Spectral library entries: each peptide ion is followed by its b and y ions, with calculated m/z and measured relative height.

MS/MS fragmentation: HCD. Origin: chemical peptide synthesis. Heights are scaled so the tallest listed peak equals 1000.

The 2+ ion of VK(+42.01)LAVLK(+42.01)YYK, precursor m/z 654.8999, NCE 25
1. (147.113,40) y1+
2. (270.181,1000) b2+
3. (310.176,50) y2+
4. (383.265,320) b3+
5. (454.302,140) b4+
6. (473.239,70) y3+
7. (553.371,80) b5+
8. (605.366,240) y9++
9. (643.345,90) y4+
10. (666.455,30) b6+
11. (756.429,170) y5+
12. (836.560,30) b7+
13. (855.497,150) y6+
14. (926.535,440) y7+
15. (999.624,20) b8+
16. (1039.619,820) y8+
17. (1162.687,10) b9+
18. (1209.724,20) y9+

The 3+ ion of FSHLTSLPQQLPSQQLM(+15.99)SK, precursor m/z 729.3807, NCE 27
1. (147.113,20) y1+
2. (372.167,30) b3+
3. (381.180,40) y3+
4. (442.237,20) b8++
5. (467.737,400) y8++
6. (485.251,40) b4+
7. (494.264,20) y4+
8. (506.267,70) b9++
9. (524.279,70) y9++
10. (570.296,280) b10++
11. (586.298,50) b5+
12. (622.323,40) y5+
13. (626.838,110) b11++
14. (652.337,10) y11++
15. (673.330,40) b6+
16. (700.864,110) y12++
17. (750.381,50) y6+
18. (786.414,300) b7+
19. (837.413,60) y7+
20. (883.467,20) b8+
21. (934.466,1000) y8+
22. (1011.526,60) b9+
23. (1047.550,120) y9+
24. (1139.584,110) b10+
25. (1175.609,40) y10+
26. (1252.668,80) b11+

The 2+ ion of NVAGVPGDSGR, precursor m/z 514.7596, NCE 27
1. (214.119,440) b2+
2. (285.156,140) b3+
3. (294.640,70) y6++
4. (319.172,80) y3+
5. (342.177,270) b4+
6. (441.246,120) b5+
7. (491.221,20) y5+
8. (588.274,1000) y6+
9. (687.342,50) y7+
10. (744.363,300) y8+
11. (815.401,670) y9+

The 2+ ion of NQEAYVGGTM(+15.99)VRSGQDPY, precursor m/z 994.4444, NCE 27
1. (243.109,430) b2+
2. (279.134,440) y2+
3. (372.151,390) b3+
4. (394.161,100) y3+
5. (443.188,520) b4+
6. (606.252,320) b5+
7. (705.320,180) b6+
8. (822.374,170) y7+
9. (921.442,80) y8+
10. (1068.478,80) y9+
11. (1169.526,40) y10+
12. (1226.547,180) y11+
13. (1283.568,1000) y12+
14. (1382.637,390) y13+
15. (1545.700,160) y14+
16. (1594.728,40) b15+
17. (1616.737,110) y15+
18. (1709.755,70) b16+
19. (1745.780,70) y16+

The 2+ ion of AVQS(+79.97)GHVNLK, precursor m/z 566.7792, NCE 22
1. (147.113,240) y1+
2. (171.113,330) b2+
3. (260.197,180) y2+
4. (299.171,150) b3+
5. (374.240,390) y3+
6. (473.308,210) y4+
7. (481.726,1000) y8++
8. (531.261,220) y9++
9. (610.367,80) y5+
10. (660.250,140) b6+
11. (667.389,190) y6+
12. (759.319,280) b7+
13. (834.387,420) y7+
14. (873.361,180) b8+
15. (962.445,210) y8+
16. (986.445,300) b9+

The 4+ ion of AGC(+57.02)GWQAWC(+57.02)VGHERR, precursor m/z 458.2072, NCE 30
1. (129.066,130) b2+
2. (175.119,180) y1+
3. (289.096,90) b3+
4. (327.675,80) y5++
5. (331.220,130) y2+
6. (346.118,50) b4+
7. (367.179,30) y8+++
8. (377.209,200) y6++
9. (457.225,860) y7++
10. (532.197,150) b5+
11. (550.264,1000) y8++
12. (585.783,1000) y9++
13. (649.812,190) y10++
14. (654.343,40) y5+
15. (660.256,90) b6+
16. (731.293,40) b7+
17. (742.852,40) y11++
18. (771.363,90) y12++

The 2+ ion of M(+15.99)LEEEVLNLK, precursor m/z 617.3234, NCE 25
1. (147.113,154) y1+
2. (260.197,128) y2+
3. (261.127,615) b2+
4. (374.240,256) y3+
5. (390.169,333) b3+
6. (487.324,256) y4+
7. (519.212,103) b4+
8. (586.392,179) y5+
9. (648.255,77) b5+
10. (715.435,282) y6+
11. (747.323,103) b6+
12. (844.477,615) y7+
13. (860.407,77) b7+
14. (973.520,1000) y8+
15. (1086.604,103) y9+

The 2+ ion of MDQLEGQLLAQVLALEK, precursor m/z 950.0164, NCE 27
1. (147.113,100) y1+
2. (247.075,110) b2+
3. (276.155,220) y2+
4. (375.133,1000) b3+
5. (389.239,300) y3+
6. (460.277,440) y4+
7. (488.217,380) b4+
8. (573.361,330) y5+
9. (617.260,320) b5+
10. (672.429,230) y6+
11. (674.281,80) b6+
12. (762.953,30) y14++
13. (800.488,280) y7+
14. (802.340,210) b7+
15. (826.983,40) y15++
16. (871.525,760) y8+
17. (915.424,270) b8+
18. (984.609,770) y9+
19. (1028.508,120) b9+
20. (1097.693,580) y10+
21. (1099.545,30) b10+
22. (1225.751,180) y11+
23. (1227.604,30) b11+
24. (1282.773,920) y12+
25. (1326.672,70) b12+
26. (1411.816,560) y13+
27. (1439.756,30) b13+
28. (1510.793,30) b14+
29. (1524.900,150) y14+